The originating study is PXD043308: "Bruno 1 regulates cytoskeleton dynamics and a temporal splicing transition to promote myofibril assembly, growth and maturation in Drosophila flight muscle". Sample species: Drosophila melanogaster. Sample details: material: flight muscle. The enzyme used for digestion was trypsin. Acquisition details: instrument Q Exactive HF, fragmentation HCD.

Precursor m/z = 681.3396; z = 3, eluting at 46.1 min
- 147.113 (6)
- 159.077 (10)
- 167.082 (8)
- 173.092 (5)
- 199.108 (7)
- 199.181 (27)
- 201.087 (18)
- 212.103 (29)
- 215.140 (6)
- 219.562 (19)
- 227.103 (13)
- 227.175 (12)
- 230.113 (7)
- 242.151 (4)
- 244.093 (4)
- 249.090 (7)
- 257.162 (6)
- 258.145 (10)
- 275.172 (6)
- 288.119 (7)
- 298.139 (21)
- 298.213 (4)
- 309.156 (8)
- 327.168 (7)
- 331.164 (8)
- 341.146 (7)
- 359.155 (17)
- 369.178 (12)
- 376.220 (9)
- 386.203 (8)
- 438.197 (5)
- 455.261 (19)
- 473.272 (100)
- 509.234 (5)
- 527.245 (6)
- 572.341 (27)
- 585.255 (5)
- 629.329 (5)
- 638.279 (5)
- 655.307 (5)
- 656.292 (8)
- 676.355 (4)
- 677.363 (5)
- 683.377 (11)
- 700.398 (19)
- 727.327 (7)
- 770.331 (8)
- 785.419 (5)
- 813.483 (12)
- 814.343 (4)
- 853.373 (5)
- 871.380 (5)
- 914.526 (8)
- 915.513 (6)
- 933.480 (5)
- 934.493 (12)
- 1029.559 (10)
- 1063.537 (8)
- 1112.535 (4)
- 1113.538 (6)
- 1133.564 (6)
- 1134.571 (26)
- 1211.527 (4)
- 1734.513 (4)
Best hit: ASAEPEAASAQDTLQVPTQK (confidence 99%)
Modified residues: none
Chemical formula: C85H140N24O34
Calculated mass: 2040.9964 Da
Precursor mass error: +0.3 ppm
Share of listed intensity explained: 69%
Bonds covered: 15 of 19
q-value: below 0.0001
Protein's organism: Drosophila melanogaster
Neutral mass: 2040.997 Da
Fragment annotation: 147.11 y1+ | 159.08 b2+ | 173.09 int AE-CO | 199.11 int PT | 201.09 int AE | 212.10 b3-H2O+ | 215.14 int TL | 227.10 int EP | 230.11 b3+ | 242.15 int LQ | 244.09 int QD | 257.16 y2-H2O+ | 258.15 y2-NH3+ | 275.17 y2+ | 288.12 int SAE | 298.14 int AEP | 309.16 int PTQ-H2O | 327.17 int PTQ | 331.16 a4+ | 341.15 b4-H2O+ | 359.16 b4+ | 369.18 int PEAA | 376.22 y3+ | 438.20 b5-H2O+ | 455.26 y4-H2O+ | 473.27 y4+ | 527.25 int PEAASA | 572.34 y5+ | 585.26 b6+ | 638.28 b7-H2O+ | 656.29 b7+ | 683.38 y6-NH3+ | 700.40 y6+ | 727.33 b8+ | 813.48 y7+ | 914.53 y8+ | 1029.56 y9+ | 1211.53 b13-H2O+